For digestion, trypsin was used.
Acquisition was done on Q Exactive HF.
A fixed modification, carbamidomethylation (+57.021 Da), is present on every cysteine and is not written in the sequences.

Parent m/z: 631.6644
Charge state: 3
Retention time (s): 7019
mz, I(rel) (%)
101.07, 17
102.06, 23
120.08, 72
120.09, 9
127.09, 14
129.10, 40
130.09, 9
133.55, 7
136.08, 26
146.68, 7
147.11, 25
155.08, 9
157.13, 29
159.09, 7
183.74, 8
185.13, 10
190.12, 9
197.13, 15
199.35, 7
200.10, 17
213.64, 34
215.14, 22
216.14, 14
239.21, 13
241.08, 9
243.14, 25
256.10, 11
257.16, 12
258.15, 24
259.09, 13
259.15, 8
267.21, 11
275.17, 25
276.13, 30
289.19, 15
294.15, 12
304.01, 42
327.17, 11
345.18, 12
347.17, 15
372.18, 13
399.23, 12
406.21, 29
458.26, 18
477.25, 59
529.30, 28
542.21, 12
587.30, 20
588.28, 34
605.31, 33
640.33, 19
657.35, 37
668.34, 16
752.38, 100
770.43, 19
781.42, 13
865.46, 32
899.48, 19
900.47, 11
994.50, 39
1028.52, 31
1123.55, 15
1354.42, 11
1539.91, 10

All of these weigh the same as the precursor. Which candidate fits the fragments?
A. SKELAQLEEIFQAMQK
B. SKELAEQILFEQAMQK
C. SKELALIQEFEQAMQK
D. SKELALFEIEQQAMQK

Selected: A, SKELAQLEEIFQAMQK. Ion matches (b and y): 17 for A, 11 for B, 9 for C and 9 for D.

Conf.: 0.99
Fragment matches: Imm-Q at 101.07, Imm-E at 102.06, Imm-F at 120.08, y(1)-H2O+ at 129.10, y(1)-NH3+ at 130.09, y(1)+ at 147.11, int. LA-CO at 157.13, int. LA at 185.13, int. AQ at 200.10, int. EL-CO at 215.14, b(2)+ at 216.14, int. EE-H2O at 241.08, int. EL at 243.14, y(2)-H2O+ at 257.16, y(2)-NH3+ at 258.15, int. EE at 259.09, y(2)+ at 275.17, int. FQ at 276.13, b(3)-H2O+ at 327.17, b(3)+ at 345.18, int. FQA at 347.17, int. LEE at 372.18, y(3)+ at 406.21, b(4)+ at 458.26, y(4)+ at 477.25, b(5)+ at 529.30, y(5)-NH3+ at 588.28, y(5)+ at 605.31, b(6)-NH3+ at 640.33, b(6)+ at 657.35, y(6)+ at 752.38, b(7)+ at 770.43, y(7)+ at 865.46, b(8)+ at 899.48, y(8)+ at 994.50, b(9)+ at 1028.52, y(9)+ at 1123.55